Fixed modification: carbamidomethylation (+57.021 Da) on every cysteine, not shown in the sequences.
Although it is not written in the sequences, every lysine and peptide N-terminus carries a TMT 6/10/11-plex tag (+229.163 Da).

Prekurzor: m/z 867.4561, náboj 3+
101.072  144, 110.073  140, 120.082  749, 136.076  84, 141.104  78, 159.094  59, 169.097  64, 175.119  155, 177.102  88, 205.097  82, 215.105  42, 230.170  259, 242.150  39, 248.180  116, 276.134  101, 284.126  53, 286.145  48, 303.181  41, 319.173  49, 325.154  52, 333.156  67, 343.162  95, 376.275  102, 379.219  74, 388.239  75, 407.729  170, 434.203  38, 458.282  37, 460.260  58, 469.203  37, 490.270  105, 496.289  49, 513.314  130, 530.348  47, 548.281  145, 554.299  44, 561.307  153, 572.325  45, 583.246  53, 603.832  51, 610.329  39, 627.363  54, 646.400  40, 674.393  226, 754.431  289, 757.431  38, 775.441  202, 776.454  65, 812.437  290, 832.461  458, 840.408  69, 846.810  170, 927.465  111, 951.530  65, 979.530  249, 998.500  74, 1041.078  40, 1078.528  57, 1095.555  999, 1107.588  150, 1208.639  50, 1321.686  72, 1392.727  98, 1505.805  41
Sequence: TETITGFQVDAIPAN[Deamidated]GQNPIQR
P(correct): 99%
Modifications: deamidation on N15
Bond coverage: 17 of 21
Neutral mass: 2599.346 Da
Stretches of unproven order: T1-E2, V9-D10, G16-Q17, P19-I20
Fragment ions:
101.072  144 (imm(Q)), 110.073  140 (none), 120.082  749 (imm(F)), 136.076  84 (none), 141.104  78 (int(PA-CO)), 159.094  59 (none), 169.097  64 (int(PA)), 175.119  155 (y1), 177.102  88 (int(GF-CO)), 205.097  82 (int(GF)), 215.105  42 (none), 230.170  259 (cleaved tag), 242.150  39 (int(IQ)), 248.180  116 (none), 276.134  101 (int(FQ)), 284.126  53 (int(PAN[Deamidated])), 286.145  48 (none), 303.181  41 (y2), 319.173  49 (none), 325.154  52 (none), 333.156  67 (int(GFQ)), 343.162  95 (int(QVD)), 376.275  102 (none), 379.219  74 (none), 388.239  75 (none), 407.729  170 (none), 434.203  38 (int(TGFQ)), 458.282  37 (none), 460.260  58 (b2), 469.203  37 (int(PAN[Deamidated]GQ)), 490.270  105 (none), 496.289  49 (y4-NH3), 513.314  130 (y4), 530.348  47 (none), 548.281  145 (y10 2+), 554.299  44 (none), 561.307  153 (b3), 572.325  45 (none), 583.246  53 (int(PAN[Deamidated]GQN)), 603.832  51 (none), 610.329  39 (y5-NH3), 627.363  54 (y5), 646.400  40 (a4), 674.393  226 (b4), 754.431  289 (none), 757.431  38 (b5-H2O), 775.441  202 (b5), 776.454  65 (none), 812.437  290 (y7), 832.461  458 (b6), 840.408  69 (none), 846.810  170 (none), 927.465  111 (y8), 951.530  65 (a7), 979.530  249 (b7), 998.500  74 (y9), 1041.078  40 (none), 1078.528  57 (y10-NH3), 1095.555  999 (y10), 1107.588  150 (b8), 1208.639  50 (y11), 1321.686  72 (b10), 1392.727  98 (b11), 1505.805  41 (b12)

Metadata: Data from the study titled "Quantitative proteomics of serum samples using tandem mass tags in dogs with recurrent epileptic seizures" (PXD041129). Derived from Canis lupus. Sample conditions: material: serum. Digestion of the proteins employed trypsin. The instrument used was Q Exactive.